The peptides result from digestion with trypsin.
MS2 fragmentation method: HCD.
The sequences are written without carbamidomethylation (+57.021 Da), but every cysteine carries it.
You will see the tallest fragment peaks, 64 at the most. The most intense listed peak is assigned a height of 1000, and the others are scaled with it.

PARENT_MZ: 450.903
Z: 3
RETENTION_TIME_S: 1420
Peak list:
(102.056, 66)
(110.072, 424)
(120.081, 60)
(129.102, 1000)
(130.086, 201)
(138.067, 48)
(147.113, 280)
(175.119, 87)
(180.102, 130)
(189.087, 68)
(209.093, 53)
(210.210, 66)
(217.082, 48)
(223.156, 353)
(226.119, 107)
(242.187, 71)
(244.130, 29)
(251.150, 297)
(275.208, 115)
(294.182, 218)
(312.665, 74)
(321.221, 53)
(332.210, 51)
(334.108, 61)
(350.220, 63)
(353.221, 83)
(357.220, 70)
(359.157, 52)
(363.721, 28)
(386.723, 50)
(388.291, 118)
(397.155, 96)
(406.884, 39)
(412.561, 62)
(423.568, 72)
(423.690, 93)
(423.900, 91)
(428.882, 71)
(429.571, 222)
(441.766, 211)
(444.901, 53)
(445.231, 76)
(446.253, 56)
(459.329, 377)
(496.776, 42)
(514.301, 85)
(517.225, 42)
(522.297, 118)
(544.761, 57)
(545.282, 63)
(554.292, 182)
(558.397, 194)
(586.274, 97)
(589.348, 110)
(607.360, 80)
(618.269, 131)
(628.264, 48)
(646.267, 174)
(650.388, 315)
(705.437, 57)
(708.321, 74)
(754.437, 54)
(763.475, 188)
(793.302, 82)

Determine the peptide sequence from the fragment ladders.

The 3+ precursor at m/z 450.903 corresponds to a neutral mass of 1349.687 Da.

From a start of water plus a proton (19.018), the y ions read from the C-terminal end:
y1 147.113: +128.095 = K
y2 275.208: +128.095 = K
y3 388.291: +113.083 = L/I
y4 459.329: +71.038 = A
y5 558.397: +99.068 = V
y6 705.437: +147.040 = M(+15.99)
Delta (MH+ - last y): 645.26 = a gap, left open

b fragments, read from the N-terminus, starting with one proton (1.007):
b2 244.130: +243.123 = a gap, perhaps D + K, or R + S
b3 359.157: +115.027 = D
b5 517.225: +158.068 = a gap, perhaps A + S, or G + T
b6 646.267: +129.042 = E
b7 793.302: +147.035 = M(+15.99)

What the steps support is {243.123}D{158.068}EM(ox)VALKK; they leave the rest open. Read L as L or I.

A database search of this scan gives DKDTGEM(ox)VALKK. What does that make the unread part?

243.123 = DK (calculated 243.122)
158.068 = TG (calculated 158.069)
The whole peptide comes to 1349.686 Da, against 1349.687 measured.

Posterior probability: 0.99
Annotation:
102.056 immonium E
129.102 y1-H2O+
130.086 y1-NH3+
147.113 y1+
226.119 b2-H2O+
244.130 b2+
275.208 y2+
321.221 y6-CH4SO++
334.108 GEM(ox) internal
353.221 y6++
359.157 b3+
388.291 y3+
397.155 b7++
412.561 y11+++
429.571 parent-CH4SO+++
444.901 parent-H2O+++
445.231 parent-NH3+++
446.253 y8++
459.329 y4+
496.776 y9++
517.225 b5+
545.282 y10-H2O++
554.292 y10++
558.397 y5+
618.269 a6+
628.264 b6-H2O+
646.267 b6+
705.437 y6+
793.302 b7+